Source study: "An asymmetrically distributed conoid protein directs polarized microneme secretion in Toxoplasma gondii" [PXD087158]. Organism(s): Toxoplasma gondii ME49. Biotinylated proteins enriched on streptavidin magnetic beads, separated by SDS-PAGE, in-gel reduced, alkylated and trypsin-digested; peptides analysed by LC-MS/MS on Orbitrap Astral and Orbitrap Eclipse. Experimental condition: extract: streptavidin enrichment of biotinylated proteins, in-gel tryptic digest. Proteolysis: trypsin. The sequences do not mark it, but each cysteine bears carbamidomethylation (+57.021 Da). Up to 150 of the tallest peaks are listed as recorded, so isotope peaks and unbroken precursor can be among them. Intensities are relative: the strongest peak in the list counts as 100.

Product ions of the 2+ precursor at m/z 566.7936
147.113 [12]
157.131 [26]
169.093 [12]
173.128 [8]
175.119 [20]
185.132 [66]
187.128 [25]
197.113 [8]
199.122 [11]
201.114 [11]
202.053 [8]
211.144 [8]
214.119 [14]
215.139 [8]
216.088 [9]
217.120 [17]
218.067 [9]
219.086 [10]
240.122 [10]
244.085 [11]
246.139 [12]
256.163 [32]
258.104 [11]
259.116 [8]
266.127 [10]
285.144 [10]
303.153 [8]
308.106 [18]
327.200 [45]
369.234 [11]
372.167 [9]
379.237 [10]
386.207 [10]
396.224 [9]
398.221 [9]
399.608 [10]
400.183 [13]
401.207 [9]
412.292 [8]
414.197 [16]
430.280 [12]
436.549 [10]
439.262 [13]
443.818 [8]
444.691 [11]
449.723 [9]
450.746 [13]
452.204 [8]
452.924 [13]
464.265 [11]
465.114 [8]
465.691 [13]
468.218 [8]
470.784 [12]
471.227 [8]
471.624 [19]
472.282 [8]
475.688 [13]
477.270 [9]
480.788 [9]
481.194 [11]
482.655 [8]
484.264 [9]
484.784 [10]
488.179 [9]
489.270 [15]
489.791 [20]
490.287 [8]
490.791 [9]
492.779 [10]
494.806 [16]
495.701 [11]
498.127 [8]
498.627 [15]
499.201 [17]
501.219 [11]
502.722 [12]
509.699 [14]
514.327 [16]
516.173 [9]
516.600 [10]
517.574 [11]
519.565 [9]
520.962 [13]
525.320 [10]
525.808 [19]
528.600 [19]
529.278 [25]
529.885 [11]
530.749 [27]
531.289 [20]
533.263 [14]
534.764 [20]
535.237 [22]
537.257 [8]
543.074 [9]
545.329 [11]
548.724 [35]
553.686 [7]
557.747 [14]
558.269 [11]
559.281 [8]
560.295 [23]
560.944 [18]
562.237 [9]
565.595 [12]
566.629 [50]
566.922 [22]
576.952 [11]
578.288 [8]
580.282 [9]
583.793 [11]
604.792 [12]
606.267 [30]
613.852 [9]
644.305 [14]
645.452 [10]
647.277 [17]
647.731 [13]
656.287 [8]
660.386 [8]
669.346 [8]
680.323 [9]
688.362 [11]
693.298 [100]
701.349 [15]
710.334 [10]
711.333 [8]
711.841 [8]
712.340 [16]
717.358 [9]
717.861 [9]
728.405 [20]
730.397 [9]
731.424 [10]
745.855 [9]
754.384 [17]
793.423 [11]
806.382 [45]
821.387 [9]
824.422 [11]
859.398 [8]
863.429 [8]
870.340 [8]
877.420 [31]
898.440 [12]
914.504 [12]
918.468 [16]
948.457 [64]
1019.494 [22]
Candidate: IAAALSAACER
Reliability: 0.99
PTMs: only the fixed ones
Formula: C46H81N15O16S
Intensity explained: 19%
Bond coverage: 7 of 10
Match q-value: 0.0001
Measured neutral mass: 1131.573 Da
Residues whose order the peaks leave open: A7-E10
Peak assignments: 175.119 y1; 606.267 y5; 693.298 y6; 806.382 y7; 877.420 y8; 948.457 y9; 1019.494 y10; 256.163 b3; 327.200 b4; 214.119 internal AAA